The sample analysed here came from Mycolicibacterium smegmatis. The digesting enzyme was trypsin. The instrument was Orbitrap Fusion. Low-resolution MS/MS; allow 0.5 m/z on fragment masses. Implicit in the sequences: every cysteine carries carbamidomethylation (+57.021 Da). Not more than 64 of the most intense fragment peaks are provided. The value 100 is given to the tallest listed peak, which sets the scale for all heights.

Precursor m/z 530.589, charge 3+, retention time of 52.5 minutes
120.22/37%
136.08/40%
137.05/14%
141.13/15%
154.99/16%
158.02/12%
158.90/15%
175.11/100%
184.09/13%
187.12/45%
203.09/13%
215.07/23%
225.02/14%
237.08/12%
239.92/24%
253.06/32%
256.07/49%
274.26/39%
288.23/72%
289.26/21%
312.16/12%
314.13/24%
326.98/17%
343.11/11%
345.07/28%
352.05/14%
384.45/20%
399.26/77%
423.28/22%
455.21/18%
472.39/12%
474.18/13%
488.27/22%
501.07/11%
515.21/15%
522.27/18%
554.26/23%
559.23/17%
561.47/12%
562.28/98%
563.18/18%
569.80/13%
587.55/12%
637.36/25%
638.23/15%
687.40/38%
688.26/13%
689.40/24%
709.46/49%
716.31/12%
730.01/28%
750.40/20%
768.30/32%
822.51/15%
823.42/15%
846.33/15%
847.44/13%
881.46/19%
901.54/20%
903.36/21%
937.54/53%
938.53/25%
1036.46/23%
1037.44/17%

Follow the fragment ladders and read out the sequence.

Precursor neutral mass is 1588.745 Da (m/z 530.589, charge state 3+).

y ladder, starting at 19.018 for water plus a proton, read from the C-terminus:
y1 175.11: +156.09 = R
y2 312.16: +137.05 = H
y3 399.26: +87.10 = S
y4 562.28: +163.02 = Y
y5 709.46: +147.18 = F
y6 822.51: +113.05 = L/I
y7 937.54: +115.03 = D
y8 1036.46: +98.92 = V
Last y -> MH+ (whole peptide): 553.29 = a gap (residues unknown)

From a start of one proton (1.007), the b ions read from the N-terminal end:
b 554.26: +553.25 = a gap (residues unknown)
b 768.30: +214.04 = a gap (could be D + V, or L/I + T, in either order)
b 881.46: +113.16 = L/I

These steps get as far as [gap 553.25]VDLFYSHR, leaving the gaps open. Read L as L or I.

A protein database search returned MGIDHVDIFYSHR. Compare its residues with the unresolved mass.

553.25: MGIDH, 553.232 by calculation
Peptide mass: 1588.746 Da (calculated).

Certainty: very high, 99%
Explained peaks: {"120.22": "imm. F", "136.08": "imm. Y", "175.11": "y1", "274.26": "a3", "312.16": "y2", "399.26": "y3", "515.21": "b9^2+", "554.26": "b5", "562.28": "y4", "563.18": "y4 M+1", "587.55": "y9^2+ or b10-H2O^2+", "709.46": "y5", "730.01": "y12^2+", "768.30": "b7", "822.51": "y6", "881.46": "b8", "937.54": "y7", "938.53": "y7 M+1", "1036.46": "y8", "1037.44": "y8 M+1"}